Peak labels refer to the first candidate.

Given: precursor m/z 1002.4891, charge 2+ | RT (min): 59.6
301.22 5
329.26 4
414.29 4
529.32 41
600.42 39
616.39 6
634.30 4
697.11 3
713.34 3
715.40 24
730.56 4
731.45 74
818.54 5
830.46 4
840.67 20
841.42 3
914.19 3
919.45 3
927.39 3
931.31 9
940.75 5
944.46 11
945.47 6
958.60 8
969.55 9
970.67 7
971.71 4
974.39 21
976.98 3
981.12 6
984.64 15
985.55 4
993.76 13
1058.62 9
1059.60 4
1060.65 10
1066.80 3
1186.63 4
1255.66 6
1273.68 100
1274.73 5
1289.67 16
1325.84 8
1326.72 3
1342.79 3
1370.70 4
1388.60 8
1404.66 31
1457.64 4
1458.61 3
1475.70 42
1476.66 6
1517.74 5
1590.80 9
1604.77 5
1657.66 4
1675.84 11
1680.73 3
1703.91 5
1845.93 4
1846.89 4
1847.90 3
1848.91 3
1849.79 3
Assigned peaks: 329.26: y3 | 600.42: y6 | 715.40: y7 | 830.46: y8 | 944.46: y9 | 1186.63: y11 | 1273.68: y12 | 1388.60: y13 | 1475.70: y14 | 1590.80: y15 | 1703.91: y16 | 301.22: b1 | 414.29: b2 | 529.32: b3 | 616.39: b4 | 731.45: b5 | 818.54: b6 | 1060.65: b8 | 1289.67: b10 | 1404.66: b11 | 1517.74: b12 | 1604.77: b13 | 1675.84: b14 | 927.39: y9-NH3 | 1255.66: y12-H2O | 1370.70: y13-H2O | 1457.64: y14-H2O | 713.34: b5-H2O | 993.76: precursor-H2O^2 | 945.47: y9 13C | 1274.73: y12 13C | 1476.66: y14 13C
Suggested sequence: [TMT6plex]-ALDSN[Deamidated]SLENDDLSAPGR, 0.99
Modifications: a TMT 6/10/11-plex tag on the N-terminus and deamidation on N5
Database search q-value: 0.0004
Taxon: Homo sapiens
Neutral mass: 2002.964 Da
Order not shown by the fragments: L7-E8, P15-R17

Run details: Sample from Homo sapiens. Conditions of this sample: run type: fraction series; strain: Jurkat; material: cells; health: T-cell acute lymphoblastic leukemia cell line; time: 4 hours; tmt channels: vehicle (DMSO) x3, ALV1 1 µM, ALV2 1 µM; fraction: 11. The proteins were cleaved with trypsin. Note that the data were acquired on Orbitrap Fusion Lumos with CID fragmentation. The fragment scans are low resolution (about ±0.5 m/z).